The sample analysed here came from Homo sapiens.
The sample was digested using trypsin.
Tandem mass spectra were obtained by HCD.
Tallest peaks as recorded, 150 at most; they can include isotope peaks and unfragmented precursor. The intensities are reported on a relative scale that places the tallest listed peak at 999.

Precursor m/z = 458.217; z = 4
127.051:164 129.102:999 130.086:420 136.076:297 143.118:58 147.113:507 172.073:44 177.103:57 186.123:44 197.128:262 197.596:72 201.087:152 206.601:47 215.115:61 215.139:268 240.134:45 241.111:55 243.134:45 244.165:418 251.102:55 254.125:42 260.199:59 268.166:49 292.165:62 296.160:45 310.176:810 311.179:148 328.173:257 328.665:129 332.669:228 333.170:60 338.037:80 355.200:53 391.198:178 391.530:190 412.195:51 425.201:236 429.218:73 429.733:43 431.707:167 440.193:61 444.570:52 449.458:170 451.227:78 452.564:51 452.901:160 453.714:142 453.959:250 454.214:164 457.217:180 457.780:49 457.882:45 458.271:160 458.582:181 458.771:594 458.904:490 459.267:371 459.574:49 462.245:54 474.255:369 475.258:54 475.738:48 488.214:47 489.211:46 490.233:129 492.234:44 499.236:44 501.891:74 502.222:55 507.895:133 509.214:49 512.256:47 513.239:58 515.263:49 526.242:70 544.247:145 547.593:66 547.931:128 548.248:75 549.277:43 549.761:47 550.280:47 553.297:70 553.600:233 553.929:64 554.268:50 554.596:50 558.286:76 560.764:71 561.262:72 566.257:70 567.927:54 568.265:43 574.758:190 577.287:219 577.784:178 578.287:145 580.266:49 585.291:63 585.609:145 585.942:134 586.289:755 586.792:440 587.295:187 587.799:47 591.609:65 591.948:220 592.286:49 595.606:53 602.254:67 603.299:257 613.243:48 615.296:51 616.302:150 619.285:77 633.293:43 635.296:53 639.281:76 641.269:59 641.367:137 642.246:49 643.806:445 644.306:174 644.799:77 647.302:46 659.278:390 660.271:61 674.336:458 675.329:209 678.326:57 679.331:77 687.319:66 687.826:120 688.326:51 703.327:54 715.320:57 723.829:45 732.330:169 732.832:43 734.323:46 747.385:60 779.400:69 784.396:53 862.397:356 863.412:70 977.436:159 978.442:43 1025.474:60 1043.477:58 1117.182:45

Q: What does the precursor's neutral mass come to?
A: From (m/z − 1.00728) × 4 we get 1828.839 Da.

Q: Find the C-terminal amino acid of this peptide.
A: Lysine, i.e. K.

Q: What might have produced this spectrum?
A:
1. GNRESDGFREEKN(deam)YK (prob. 99%)

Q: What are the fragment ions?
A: y1 (147.11); y2 (310.18); y3 (425.20); y4 (553.30); y9^2 (586.29); y9^3 (391.20); y10^2 (643.81); y11^2 (687.32); y13^3 (553.60); y14^3 (591.61); b2 (172.07); b3 (328.17); b5 (544.25); b6 (659.28); b10^2 (574.76); b11^2 (639.28); b12^2 (703.33); y1-18 (129.10); y1-17 (130.09); y2-18 (292.17); y5-18^2 (332.67); y7-17^2 (475.74); y9-18^2 (577.29); y10-17^2 (635.30); b4-17 (440.19); b5-18 (526.24); b6-18 (641.27); b6-17 (642.25); parent-18^4 (453.71); parent-17^4 (453.96); int. RESD (488.21); imm Y (136.08); y2 isotope (311.18); y5-18^2 isotope (333.17); y9^3 isotope (391.53); parent-17^4 isotope (454.21); y9-18^2 isotope (577.78); y9-18^2 2nd isotope (578.29); y9^2 isotope (586.79); y9^2 2nd isotope (587.30); y9^2 3rd isotope (587.80); y10^2 isotope (644.31)

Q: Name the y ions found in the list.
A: y1, y2, y3, y4, y9, y10, y11, y13 and y14.